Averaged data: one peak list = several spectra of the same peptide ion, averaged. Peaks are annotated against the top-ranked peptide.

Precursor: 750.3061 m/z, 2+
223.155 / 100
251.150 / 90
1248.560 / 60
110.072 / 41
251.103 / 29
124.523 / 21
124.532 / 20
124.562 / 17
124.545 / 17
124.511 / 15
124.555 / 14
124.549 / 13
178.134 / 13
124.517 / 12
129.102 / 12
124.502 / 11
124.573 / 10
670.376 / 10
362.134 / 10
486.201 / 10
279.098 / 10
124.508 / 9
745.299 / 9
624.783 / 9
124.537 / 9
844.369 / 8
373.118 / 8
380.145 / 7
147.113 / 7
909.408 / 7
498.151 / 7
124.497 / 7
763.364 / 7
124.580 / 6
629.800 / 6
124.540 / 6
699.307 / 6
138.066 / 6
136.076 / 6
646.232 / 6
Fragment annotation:
147.11,y1
699.31,y6
279.10,b2
129.10,y1-18
909.41,y8-18
362.13,b3-98
251.10,a2
110.07,imm(H)
136.08,imm(Y)
Peptide call: DYT(+79.97)LDIHDENGK (90%)
Modified residues: phosphorylation on T3; Formula: C60H91N16O27P; Monoisotopic mass: 1498.5977 Da; Share of listed intensity explained: 19%; Protein match: Aerobic glycerol-3-phosphate dehydrogenase (glpD, P13035); Position in protein: 333-344; Protein's organism: Escherichia coli

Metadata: The sample analysed here came from Escherichia coli. The data were collected using HCD fragmentation.